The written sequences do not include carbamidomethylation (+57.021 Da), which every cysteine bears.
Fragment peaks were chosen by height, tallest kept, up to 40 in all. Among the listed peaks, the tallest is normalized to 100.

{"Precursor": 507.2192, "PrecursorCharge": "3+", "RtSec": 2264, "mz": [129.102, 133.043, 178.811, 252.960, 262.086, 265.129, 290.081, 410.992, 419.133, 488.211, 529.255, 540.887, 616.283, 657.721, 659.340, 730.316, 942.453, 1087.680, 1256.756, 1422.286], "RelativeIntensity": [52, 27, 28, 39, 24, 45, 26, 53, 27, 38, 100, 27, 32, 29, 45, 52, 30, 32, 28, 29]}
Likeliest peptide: CECKPQTSPCPR, probability 0.90
Modified residues: only the fixed ones | Theoretical neutral mass: 1518.6378 Da | Backbone bonds with an ion: 4 of 11 | Source protein: Platelet-derived growth factor (PDGF) family profile domain-containing protein (NEMVEDRAFT_v1g239536, A7RN76) | Species: Nematostella vectensis | Precursor neutral mass: 1518.636 Da | Order not fixed by the main ion series: C1-E2, C3-K4, P5-T7, P9-R12
Fragment ions: 133.043 [a1], 262.086 [a2], 265.129 [y4^2], 290.081 [b2], 529.255 [y4], 616.283 [y5], 942.453 [y8]

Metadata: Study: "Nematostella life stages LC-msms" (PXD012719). Organism(s): Nematostella vectensis. The digestion used trypsin. Instrument = Q Exactive; fragmentation = HCD.